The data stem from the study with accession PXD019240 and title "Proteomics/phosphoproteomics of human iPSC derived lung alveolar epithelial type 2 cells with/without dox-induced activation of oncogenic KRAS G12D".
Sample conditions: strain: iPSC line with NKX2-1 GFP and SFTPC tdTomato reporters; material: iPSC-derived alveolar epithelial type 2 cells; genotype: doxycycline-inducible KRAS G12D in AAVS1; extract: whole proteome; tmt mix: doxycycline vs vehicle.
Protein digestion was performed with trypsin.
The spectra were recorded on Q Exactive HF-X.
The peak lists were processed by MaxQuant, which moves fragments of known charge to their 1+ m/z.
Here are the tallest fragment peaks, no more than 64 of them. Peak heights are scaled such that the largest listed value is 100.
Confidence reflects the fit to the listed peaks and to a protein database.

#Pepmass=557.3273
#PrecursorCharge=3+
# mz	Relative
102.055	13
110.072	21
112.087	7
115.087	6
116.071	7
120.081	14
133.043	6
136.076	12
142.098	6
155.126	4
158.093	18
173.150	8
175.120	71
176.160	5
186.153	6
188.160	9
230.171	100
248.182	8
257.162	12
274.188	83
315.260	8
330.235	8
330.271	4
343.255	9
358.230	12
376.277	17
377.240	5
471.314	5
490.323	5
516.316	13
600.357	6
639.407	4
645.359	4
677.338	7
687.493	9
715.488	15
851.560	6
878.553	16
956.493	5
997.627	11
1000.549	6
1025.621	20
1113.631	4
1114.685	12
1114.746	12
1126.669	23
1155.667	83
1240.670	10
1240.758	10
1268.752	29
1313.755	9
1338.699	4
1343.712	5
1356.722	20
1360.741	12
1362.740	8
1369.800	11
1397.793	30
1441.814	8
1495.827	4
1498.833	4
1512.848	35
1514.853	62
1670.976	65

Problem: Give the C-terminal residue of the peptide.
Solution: Arginine, symbol R.

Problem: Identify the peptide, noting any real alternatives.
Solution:
- (tmt)-QK(tmt)YFELEVR, 0.99

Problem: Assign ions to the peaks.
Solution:
- y1, 175.120
- y2, 274.188
- y4, 516.316
- y5, 645.359
- b1, 358.230
- b2, 715.488
- b3, 878.553
- b4, 1025.621
- y1-NH3, 158.093
- y2-NH3, 257.162
- a1, 330.235
- a2, 687.493
- a4, 997.627
- imm. E, 102.055
- imm. R-NH3, 112.087
- imm. F, 120.081
- imm. Y, 136.076
- cleaved tag, 230.171

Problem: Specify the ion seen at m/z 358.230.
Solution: m/z 358.230 is identified as b1, representing the first residue (Q), charge 1+.

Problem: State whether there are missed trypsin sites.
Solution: The chain stayed uncut after K2, which makes 1.

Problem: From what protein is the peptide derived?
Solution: Protein scribble homolog (SCRIB, Q14160), residues 1358 to 1366.